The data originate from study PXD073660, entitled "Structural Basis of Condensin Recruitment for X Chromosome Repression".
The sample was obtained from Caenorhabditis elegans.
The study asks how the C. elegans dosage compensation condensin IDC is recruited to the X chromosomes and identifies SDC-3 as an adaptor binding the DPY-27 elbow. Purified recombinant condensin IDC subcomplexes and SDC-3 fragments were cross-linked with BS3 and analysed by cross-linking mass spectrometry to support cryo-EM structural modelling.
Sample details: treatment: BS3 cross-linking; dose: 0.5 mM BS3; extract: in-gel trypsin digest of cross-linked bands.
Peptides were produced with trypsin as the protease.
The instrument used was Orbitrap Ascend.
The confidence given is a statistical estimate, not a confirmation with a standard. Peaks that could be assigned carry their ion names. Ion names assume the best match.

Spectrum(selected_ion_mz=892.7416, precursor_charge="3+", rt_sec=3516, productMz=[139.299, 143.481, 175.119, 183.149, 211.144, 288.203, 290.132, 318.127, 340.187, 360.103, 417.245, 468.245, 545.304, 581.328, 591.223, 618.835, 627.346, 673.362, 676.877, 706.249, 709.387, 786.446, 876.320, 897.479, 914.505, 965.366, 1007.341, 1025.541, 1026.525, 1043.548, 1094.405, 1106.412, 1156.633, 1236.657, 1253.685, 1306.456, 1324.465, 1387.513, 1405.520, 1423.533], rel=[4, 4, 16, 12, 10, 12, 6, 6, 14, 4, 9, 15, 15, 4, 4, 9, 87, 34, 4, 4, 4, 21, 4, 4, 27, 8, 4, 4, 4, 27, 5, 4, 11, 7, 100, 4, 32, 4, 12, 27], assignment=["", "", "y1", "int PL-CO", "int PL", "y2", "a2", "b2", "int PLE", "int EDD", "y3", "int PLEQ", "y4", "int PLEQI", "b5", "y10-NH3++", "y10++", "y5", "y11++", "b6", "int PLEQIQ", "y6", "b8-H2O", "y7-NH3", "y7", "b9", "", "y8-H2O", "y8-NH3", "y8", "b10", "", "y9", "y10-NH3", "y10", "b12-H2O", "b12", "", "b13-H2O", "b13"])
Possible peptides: {"MWSGEDSTAEDDVPLEQIQQEIR": "almost certain, 99%"}
PTMs: none
Chemical formula: C112H174N30O44S
Theoretical neutral mass: 2675.2021 Da
Mass error: +0.3 ppm
Share of listed intensity explained: 97%
Bonds covered: 16 of 22
Protein's organism: Caenorhabditis elegans